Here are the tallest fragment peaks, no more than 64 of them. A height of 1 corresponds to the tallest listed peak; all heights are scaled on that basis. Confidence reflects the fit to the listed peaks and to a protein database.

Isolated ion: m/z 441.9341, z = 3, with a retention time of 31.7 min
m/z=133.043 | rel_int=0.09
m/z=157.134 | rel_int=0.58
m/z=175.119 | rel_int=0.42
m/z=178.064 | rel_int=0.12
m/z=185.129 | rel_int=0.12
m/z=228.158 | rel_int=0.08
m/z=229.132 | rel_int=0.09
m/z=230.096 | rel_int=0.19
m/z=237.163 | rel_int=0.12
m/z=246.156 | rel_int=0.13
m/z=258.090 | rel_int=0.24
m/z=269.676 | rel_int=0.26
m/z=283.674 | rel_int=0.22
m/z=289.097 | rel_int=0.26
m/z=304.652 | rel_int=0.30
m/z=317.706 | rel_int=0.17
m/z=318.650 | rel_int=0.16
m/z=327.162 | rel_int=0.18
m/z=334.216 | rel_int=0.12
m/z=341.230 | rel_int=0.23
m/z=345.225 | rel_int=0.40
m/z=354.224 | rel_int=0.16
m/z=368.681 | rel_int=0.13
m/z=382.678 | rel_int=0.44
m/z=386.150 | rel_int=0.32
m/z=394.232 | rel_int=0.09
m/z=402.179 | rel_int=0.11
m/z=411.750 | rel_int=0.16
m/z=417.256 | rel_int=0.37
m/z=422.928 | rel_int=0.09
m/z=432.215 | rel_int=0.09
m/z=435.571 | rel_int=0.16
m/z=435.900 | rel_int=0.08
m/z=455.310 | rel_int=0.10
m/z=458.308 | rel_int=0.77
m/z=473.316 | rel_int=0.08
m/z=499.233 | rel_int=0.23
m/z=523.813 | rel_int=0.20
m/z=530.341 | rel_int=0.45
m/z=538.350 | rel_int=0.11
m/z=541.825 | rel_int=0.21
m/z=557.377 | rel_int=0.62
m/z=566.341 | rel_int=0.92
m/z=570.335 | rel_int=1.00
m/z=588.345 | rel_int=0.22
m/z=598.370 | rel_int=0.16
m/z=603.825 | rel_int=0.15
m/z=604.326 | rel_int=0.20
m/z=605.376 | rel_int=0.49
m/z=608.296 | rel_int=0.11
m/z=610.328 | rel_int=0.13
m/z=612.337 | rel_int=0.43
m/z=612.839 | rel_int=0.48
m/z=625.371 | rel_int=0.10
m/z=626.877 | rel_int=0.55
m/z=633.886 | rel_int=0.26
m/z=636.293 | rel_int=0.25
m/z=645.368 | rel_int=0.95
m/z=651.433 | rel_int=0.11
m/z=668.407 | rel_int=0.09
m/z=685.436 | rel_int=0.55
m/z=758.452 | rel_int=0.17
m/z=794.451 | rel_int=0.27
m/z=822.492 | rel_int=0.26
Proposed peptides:
1) AIRPQIDLK(+114.04)R, 0.99
Modified residues: a diglycine remnant of ubiquitin on K9
Elemental formula: C57H102N20O16
Theoretical neutral mass: 1322.7783 Da
Cleavages seen: 8 of 9
From protein: DNA-dependent protein kinase catalytic subunit (PRKDC, P78527)
Species: Homo sapiens
Precursor neutral mass: 1322.780 Da
Stretches of unproven order: P4-Q5
Annotated peaks: a2 (157.134); y1 (175.119); b2 (185.129); b5++ (283.674); b3 (341.230); y2 (417.256); y3 (530.341); a5 (538.350); b5 (566.341); y8++ (570.335); y9++ (626.877); y4 (645.368); y5 (758.452); b7 (794.451)

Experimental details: Source species: Homo sapiens. The study asks how the E3 ligase adaptor ASB11 controls purinosome formation through ubiquitination of the purine synthesis enzyme PAICS. Cells overexpressing ASB11 (heavy SILAC) or an empty vector (light SILAC) were treated with MG132 and mixed, and ubiquitinated peptides were enriched to map ASB11 substrates. Sample details: material: kidney cells; treatment: proteasome inhibitor MG132; dose: 1 mM; time: 16 hours; medium: SILAC DMEM with 10% dialyzed fetal bovine serum; extract: K-ε-GG ubiquitin remnant peptide enrichment; method: SILAC (heavy Arg10/Lys6 vs light), Orbitrap Elite; silac mix: ASB11 overexpression (heavy) vs empty vector (light). Enzyme: trypsin. Precursors were fragmented using HCD.